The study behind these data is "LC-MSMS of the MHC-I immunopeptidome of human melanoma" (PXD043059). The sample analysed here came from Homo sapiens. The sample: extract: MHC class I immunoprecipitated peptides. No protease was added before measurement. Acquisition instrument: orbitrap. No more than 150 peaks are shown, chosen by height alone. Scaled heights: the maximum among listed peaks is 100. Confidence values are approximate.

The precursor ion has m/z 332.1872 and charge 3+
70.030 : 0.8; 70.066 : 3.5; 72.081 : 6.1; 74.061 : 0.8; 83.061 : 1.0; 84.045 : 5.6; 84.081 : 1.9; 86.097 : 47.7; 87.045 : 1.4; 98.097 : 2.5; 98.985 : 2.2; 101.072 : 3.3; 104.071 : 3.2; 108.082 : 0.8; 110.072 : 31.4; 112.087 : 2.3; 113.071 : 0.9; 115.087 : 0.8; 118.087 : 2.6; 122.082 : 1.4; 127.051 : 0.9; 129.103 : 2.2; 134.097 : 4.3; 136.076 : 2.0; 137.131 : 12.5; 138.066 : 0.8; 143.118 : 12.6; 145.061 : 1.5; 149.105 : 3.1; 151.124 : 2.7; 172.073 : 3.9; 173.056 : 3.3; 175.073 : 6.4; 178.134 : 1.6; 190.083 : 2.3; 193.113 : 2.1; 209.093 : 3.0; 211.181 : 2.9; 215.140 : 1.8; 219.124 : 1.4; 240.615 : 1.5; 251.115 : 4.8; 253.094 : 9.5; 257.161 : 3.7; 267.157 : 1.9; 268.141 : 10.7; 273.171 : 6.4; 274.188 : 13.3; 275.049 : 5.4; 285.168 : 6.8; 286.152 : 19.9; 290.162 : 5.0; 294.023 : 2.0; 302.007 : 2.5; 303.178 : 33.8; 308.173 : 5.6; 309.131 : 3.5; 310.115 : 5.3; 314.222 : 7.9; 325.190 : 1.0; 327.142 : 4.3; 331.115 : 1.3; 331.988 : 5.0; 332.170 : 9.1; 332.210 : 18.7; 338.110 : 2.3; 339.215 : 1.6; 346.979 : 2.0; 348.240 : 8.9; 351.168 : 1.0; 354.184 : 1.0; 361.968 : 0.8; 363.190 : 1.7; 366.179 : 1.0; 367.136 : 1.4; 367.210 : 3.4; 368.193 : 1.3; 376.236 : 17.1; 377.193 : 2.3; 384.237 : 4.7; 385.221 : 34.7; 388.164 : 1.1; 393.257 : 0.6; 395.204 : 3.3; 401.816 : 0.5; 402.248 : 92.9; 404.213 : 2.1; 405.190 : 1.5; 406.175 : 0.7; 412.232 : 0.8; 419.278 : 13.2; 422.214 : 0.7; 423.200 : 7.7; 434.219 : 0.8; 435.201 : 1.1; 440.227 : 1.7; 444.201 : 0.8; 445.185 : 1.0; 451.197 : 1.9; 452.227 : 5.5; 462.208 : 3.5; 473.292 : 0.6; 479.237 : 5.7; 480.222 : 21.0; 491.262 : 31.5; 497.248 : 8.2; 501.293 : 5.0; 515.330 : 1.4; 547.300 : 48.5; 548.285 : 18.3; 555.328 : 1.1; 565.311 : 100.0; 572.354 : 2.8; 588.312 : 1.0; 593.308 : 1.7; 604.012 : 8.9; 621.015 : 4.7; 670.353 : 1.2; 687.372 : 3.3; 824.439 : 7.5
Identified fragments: 118.087 y1 | 274.188 y2 | 402.248 y3 | 515.330 y4 | 572.354 y5 | 824.439 y7 | 308.173 b3 | 423.200 b4 | 480.222 b5 | 240.615 b5++ | 593.308 b6 | 257.161 y2-NH3 | 384.237 y3-H2O | 385.221 y3-NH3 | 193.113 y3-NH3++ | 555.328 y5-NH3 | 670.353 y6-NH3 | 404.213 y7-NH3++ | 290.162 b3-H2O | 405.190 b4-H2O | 462.208 b5-H2O | 143.118 a2 | 395.204 a4 | 452.227 a5 | 565.311 a6 | 310.115 int. HDG | 366.179 int. LHD | 72.081 V immonium | 84.045 Q-NH3 immonium | 86.097 L/I immonium | 101.072 Q immonium | 110.072 H immonium | 112.087 R-NH3 immonium
Plausible peptides:
#1 GLHDGIQRV (confidence 0.99)
Modified residues: none
Formula: C42H71N15O13
Intensity explained: 50%